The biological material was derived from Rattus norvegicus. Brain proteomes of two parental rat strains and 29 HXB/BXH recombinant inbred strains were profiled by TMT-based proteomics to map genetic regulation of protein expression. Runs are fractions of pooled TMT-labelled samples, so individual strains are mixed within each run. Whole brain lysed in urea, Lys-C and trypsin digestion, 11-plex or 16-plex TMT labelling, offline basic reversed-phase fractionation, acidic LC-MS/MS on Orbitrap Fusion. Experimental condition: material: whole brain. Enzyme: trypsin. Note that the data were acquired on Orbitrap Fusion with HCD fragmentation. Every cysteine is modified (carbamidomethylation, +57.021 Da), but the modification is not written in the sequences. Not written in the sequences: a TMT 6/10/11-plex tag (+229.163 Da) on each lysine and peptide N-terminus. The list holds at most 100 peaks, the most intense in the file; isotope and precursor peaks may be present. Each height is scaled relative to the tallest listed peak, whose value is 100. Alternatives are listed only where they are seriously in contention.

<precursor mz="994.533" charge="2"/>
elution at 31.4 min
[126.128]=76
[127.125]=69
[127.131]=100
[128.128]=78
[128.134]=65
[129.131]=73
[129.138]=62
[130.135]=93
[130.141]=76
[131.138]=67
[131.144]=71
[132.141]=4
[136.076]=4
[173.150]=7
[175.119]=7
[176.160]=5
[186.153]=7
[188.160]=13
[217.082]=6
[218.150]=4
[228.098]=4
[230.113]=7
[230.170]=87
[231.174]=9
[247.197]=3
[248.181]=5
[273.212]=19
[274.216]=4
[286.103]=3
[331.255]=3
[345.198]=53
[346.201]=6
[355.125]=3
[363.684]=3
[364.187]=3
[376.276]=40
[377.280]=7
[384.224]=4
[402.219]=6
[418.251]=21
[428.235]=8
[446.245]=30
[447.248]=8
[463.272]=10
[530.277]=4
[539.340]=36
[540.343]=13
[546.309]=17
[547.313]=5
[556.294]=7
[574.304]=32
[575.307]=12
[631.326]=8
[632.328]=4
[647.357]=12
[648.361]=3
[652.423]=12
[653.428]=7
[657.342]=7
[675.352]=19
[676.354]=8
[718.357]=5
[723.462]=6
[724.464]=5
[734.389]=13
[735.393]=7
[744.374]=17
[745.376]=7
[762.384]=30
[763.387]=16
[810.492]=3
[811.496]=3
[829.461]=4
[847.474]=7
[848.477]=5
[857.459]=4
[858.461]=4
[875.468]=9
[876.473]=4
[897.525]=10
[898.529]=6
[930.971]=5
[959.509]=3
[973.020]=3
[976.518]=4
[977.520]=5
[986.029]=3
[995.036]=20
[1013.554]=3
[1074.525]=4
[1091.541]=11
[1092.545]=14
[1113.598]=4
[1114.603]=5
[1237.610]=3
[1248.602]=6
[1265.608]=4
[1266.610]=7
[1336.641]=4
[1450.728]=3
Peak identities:
mz,ion
126.128,tag reporter
127.125,tag reporter
127.131,tag reporter
128.128,tag reporter
128.134,tag reporter
129.131,tag reporter
129.138,tag reporter
130.135,tag reporter
130.141,tag reporter
131.138,tag reporter
131.144,tag reporter
132.141,tag reporter isotope
136.076,imm Y
217.082,internal-TD
230.113,internal-TQ
230.170,whole tag
231.174,whole tag isotope
345.198,b(1)
346.201,b(1) isotope
376.276,y(1)
377.280,y(1) isotope
418.251,a(2)
428.235,b(2)-H2O
446.245,b(2)
447.248,b(2) isotope
539.340,y(2)
540.343,y(2) isotope
546.309,a(3)
547.313,a(3) isotope
556.294,b(3)-H2O
574.304,b(3)
575.307,b(3) isotope
647.357,a(4)
648.361,a(4) isotope
652.423,y(3)
653.428,y(3) isotope
657.342,b(4)-H2O
675.352,b(4)
676.354,b(4) isotope
723.462,y(4)
724.464,y(4) isotope
734.389,a(5)
735.393,a(5) isotope
744.374,b(5)-H2O
745.376,b(5)-H2O isotope
762.384,b(5)
763.387,b(5) isotope
810.492,y(5)
847.474,a(6)
848.477,a(6) isotope
857.459,b(6)-H2O
875.468,b(6)
876.473,b(6) isotope
897.525,y(6)
898.529,y(6) isotope
976.518,b(7)
986.029,prec-NH3++
1074.525,b(8)-NH3
1091.541,b(8)
1092.545,b(8) isotope
1113.598,y(8)
1114.603,y(8) isotope
1237.610,a(10)
1265.608,b(10)
1336.641,b(11)
Match: DTQTSITDSSAIYK
Est. probability: 99%
Also possible: nothing close
Modifications: only the fixed ones
Share of listed intensity explained: 88%
Cleavages seen: 13 of 13
Stretches of unproven order: none